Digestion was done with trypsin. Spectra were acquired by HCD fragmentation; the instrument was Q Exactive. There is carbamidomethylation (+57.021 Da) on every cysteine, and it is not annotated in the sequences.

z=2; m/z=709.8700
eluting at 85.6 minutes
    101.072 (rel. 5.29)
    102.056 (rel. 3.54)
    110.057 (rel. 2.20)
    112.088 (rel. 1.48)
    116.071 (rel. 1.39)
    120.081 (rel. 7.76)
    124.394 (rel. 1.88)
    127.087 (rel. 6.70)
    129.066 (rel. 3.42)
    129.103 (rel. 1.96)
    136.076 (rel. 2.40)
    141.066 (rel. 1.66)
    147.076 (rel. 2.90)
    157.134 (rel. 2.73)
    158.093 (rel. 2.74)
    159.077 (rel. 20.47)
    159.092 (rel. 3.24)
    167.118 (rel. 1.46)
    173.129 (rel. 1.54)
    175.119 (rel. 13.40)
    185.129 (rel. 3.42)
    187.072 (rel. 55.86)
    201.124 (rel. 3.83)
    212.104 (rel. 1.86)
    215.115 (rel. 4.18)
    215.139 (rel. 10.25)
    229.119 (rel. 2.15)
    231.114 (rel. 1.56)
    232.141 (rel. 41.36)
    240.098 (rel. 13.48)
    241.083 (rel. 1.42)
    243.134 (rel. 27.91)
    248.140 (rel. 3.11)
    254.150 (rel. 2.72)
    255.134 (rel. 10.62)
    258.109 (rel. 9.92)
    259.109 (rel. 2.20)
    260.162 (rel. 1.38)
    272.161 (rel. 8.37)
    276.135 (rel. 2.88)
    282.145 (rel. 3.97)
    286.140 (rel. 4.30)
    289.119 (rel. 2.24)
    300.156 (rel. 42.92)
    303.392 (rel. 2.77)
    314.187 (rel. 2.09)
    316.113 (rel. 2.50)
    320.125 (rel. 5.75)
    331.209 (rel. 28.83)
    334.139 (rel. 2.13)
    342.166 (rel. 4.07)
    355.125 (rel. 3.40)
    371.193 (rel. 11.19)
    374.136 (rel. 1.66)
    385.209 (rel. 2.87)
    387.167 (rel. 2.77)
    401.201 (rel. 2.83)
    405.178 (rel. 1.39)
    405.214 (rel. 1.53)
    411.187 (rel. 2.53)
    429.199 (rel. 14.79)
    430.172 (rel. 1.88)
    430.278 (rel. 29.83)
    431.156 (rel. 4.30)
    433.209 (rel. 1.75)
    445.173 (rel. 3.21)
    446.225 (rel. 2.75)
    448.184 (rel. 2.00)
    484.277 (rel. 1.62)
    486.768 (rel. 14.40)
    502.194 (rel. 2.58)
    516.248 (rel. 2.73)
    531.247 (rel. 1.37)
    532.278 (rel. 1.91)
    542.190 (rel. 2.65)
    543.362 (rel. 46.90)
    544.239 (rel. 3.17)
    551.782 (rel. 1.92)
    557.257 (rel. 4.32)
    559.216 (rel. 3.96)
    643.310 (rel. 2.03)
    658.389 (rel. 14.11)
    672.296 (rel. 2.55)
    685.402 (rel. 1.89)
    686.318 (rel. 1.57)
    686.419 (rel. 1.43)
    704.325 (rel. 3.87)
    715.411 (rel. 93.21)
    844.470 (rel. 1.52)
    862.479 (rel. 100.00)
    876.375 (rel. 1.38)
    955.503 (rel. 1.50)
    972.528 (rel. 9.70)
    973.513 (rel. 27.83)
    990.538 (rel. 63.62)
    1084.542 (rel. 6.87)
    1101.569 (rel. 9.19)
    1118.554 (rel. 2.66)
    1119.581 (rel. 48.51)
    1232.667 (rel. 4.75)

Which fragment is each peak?
175.119 y1, 232.141 y2, 331.209 y3, 430.278 y4, 543.362 y5, 658.389 y6, 715.411 y7, 862.479 y8, 990.538 y9, 1119.581 y10, 1232.667 y11, 187.072 b2, 300.156 b3, 429.199 b4, 557.257 b5, 704.325 b6, 876.375 b8, 158.093 y1-NH3, 215.115 y2-NH3, 314.187 y3-NH3, 844.470 y8-H2O, 972.528 y9-H2O, 973.513 y9-NH3, 486.768 y9-H2O^2+, 1101.569 y10-H2O, 551.782 y10-NH3^2+, 282.145 b3-H2O, 411.187 b4-H2O, 686.318 b6-H2O, 159.077 a2, 272.161 a3, 401.201 a4, 157.134 AL-CO internal, 185.129 AL internal, 201.124 DI-CO internal, 215.139 LE-CO internal, 229.119 DI internal, 240.098 EQ-H2O internal, 243.134 LE internal, 248.140 QF-CO internal, 258.109 EQ internal, 276.135 QF internal, 286.140 GDI internal, 320.125 FGD internal, 371.193 LEQ internal, 385.209 GDIV internal, 387.167 EQF-H2O internal, 405.178 EQF internal, 433.209 FGDI internal, 448.184 QFGD internal, 101.072 immonium Q, 102.056 immonium E, 112.088 immonium R-NH3, 120.081 immonium F

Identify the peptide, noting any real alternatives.
1. DALEQFGDIVVGR - firm, 99%

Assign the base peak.
That peak, m/z 862.479, is y8: the last 8 residues (FGDIVVGR), charge 1+.